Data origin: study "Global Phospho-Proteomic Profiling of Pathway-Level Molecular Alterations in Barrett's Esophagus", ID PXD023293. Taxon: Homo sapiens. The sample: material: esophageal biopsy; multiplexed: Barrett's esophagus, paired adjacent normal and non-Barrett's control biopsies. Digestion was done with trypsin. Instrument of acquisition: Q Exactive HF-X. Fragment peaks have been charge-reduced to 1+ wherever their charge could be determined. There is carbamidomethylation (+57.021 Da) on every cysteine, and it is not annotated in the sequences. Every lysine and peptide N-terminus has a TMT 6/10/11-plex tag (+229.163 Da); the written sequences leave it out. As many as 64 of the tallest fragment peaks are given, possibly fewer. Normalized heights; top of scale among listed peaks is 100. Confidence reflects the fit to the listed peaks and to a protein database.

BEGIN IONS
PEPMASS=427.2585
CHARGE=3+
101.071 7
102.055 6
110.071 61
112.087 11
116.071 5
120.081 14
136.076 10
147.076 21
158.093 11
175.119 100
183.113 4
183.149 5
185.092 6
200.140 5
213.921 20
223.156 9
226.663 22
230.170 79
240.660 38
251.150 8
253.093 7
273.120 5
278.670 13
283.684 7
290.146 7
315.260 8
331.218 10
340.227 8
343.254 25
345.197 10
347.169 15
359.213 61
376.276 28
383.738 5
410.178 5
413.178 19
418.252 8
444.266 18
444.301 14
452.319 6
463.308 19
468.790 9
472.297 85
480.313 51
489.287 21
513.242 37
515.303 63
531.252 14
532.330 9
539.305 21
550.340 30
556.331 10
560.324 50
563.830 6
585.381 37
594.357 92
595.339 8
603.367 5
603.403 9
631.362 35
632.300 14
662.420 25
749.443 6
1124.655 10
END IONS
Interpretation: TSAAAVSSK, probability 0.99
PTMs: only the fixed ones
Precursor error: -1.0 ppm
Bonds covered: 8 of 8
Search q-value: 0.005
Protein: Dedicator of cytokinesis protein 8 (DOCK8, Q8NF50)
Residues: 886-894
Precursor neutral mass: 1278.754 Da
Order not shown by the fragments: none
Fragment matches: 376.276 y1, 463.308 y2, 550.340 y3, 331.218 b1, 418.252 b2, 489.287 b3, 560.324 b4, 631.362 b5, 223.156 y2-18^2, 532.330 y3-18, 603.367 a5, 230.170 whole tag